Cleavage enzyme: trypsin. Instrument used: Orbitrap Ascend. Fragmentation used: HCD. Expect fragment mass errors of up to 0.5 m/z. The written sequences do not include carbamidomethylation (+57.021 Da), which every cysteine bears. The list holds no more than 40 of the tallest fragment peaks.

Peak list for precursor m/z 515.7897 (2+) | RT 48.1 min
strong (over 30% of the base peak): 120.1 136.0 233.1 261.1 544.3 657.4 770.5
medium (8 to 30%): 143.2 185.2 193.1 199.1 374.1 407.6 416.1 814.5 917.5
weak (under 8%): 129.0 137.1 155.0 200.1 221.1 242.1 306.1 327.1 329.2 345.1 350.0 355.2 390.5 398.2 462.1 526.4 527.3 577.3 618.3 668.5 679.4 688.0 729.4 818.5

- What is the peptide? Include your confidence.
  {"LFIIQACR(+10)": "probable, 95%", "IFIIQACR(+10)": "outside chance, 5%"}
I/L variants: identical fragment masses.

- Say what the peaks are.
  immonium F (120.1), y1 (185.2), a2 (233.1), b2 (261.1), y2-H2O (327.1), y5++ (329.2), y2 (345.1), b3 (374.1), y3-H2O (398.2), y3 (416.1), y4 (544.3), y5 (657.4), b6-H2O (668.5), y6 (770.5), a7 (818.5), y7 (917.5)

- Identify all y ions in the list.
  y1, y2, y3, y4, y5, y6 and y7.

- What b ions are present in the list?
  b2 and b3.

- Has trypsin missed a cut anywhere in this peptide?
  No, none.

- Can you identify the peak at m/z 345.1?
  The peak at m/z 345.1 comes from y2, that is, the last 2 residues (CR), charge 1+.